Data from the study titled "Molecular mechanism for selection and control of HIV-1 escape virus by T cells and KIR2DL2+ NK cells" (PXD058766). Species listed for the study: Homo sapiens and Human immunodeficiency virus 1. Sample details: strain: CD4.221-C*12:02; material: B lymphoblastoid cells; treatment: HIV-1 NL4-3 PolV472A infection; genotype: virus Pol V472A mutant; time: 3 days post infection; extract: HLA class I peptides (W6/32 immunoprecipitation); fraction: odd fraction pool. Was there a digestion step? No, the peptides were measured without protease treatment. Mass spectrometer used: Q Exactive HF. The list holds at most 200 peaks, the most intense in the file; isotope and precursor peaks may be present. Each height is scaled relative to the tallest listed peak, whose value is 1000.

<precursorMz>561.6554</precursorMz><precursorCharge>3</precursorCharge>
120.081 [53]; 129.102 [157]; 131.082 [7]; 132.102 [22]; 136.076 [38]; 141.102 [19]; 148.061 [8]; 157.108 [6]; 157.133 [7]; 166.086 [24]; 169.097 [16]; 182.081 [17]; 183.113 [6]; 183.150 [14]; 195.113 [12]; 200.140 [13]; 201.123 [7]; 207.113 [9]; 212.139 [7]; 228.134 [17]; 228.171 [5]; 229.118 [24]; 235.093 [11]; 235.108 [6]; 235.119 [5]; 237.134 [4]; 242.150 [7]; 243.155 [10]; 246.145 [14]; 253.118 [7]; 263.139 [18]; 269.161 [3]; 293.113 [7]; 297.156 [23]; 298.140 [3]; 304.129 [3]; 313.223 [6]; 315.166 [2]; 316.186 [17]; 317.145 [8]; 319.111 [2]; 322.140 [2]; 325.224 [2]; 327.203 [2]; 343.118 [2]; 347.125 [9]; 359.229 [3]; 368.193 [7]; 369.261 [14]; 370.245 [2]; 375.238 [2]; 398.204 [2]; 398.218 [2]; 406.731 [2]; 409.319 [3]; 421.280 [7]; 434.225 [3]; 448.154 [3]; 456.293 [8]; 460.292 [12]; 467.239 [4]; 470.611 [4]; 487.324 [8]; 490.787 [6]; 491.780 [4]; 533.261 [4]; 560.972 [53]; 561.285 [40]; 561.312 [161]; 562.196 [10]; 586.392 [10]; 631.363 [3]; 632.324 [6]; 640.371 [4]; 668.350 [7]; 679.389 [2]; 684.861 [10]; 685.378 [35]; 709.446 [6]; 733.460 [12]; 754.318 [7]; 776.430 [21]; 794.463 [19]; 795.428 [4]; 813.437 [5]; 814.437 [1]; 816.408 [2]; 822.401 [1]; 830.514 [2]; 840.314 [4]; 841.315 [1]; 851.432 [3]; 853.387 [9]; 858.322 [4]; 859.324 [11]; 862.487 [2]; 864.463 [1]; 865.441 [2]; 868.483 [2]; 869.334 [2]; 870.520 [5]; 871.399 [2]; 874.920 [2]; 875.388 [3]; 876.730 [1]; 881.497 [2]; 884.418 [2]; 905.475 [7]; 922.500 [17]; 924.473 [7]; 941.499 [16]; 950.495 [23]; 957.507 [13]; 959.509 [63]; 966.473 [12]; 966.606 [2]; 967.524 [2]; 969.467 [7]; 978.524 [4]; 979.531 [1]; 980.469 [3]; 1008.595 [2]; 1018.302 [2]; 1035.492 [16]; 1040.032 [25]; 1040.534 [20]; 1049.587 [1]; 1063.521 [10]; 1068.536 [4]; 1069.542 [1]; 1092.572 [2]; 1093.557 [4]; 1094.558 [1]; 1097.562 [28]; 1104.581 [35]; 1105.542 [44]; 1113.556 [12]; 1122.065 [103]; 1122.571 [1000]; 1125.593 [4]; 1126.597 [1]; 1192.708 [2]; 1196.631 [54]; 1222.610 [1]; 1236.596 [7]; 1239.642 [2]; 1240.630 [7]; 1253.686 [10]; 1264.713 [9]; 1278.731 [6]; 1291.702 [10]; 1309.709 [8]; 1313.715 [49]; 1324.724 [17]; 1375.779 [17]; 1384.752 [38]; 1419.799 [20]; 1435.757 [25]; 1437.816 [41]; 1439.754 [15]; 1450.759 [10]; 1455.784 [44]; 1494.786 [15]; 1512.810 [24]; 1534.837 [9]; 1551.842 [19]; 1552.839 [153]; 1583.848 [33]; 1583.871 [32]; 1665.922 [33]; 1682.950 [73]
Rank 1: KVWRDQHFVKIQV
Chance of being right: 0.90
Alternatives: none close
Modifications: none
Chemical formula: C79H123N23O18
Calculated monoisotopic mass: 1681.9416 Da
Precursor mass error: +1.6 ppm
Share of listed intensity explained: 15%
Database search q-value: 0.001
Organism: Homo sapiens
Residues whose order the peaks leave open: K1-V2, W3-D5, Q12-V13
Ion assignments:
mz,ion
1682.95,precursor
1196.63,b9
120.08,imm(F)
1455.78,y11
1437.82,b11
685.38,b5
1097.56,b8
229.12,y2-NH3
950.50,b7
1419.80,b11-H2O
1324.72,b10
228.13,y2-H2O
922.50,a7
246.15,y2
733.46,y6
586.39,y5
487.32,y4
668.35,b5-NH3
228.17,b2
813.44,b6
870.52,y7
795.43,b6-H2O
467.24,b7-NH3++
359.23,y3
398.22,b6-H2O++
814.44,b6 isotope